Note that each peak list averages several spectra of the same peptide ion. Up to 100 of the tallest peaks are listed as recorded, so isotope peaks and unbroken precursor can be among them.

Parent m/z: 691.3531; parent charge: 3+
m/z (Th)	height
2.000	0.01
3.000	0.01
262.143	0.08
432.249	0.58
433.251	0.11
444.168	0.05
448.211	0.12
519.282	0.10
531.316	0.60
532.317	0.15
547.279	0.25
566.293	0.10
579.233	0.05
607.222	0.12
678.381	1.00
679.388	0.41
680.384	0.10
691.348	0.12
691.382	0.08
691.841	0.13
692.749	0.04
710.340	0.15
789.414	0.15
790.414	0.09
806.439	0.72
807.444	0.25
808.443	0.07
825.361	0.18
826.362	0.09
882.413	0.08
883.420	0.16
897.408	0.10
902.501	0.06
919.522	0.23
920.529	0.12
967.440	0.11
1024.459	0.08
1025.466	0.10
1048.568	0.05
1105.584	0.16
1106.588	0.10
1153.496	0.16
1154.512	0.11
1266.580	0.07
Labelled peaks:
262.14	y2 +SR
432.25	y4 +GI
531.32	y5 +V
678.38	y6 +F
806.44	y7 +Q
919.52	y8 +L
1048.57	y9 +E
1105.58	y10 +G
448.21	b5
547.28	b6 +V
710.34	b7 +Y
825.36	b8 +D
967.44	b10 +AA
1024.46	b11 +G
1153.50	b12 +E
1266.58	b13 +L
789.41	y7-NH3
902.50	y8-NH3
519.28	a6
691.35	prec^3+
433.25	y4 isotope
532.32	y5 isotope
679.39	y6 isotope
680.38	y6 2nd isotope
790.41	y7-NH3 isotope
807.44	y7 isotope
808.44	y7 2nd isotope
826.36	b8 isotope
920.53	y8 isotope
1106.59	y10 isotope
1154.51	b12 isotope
Putative peptide: AGVYGVYDAAGELQFVGISR, probability 99%
Calculated monoisotopic mass: 2071.0375 Da
Share of listed intensity explained: 87%
Order taken from the database: A1-G5, G17-I18, S19-R20

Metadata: The sample derives from Zea mays. The experiment used CID for fragmentation.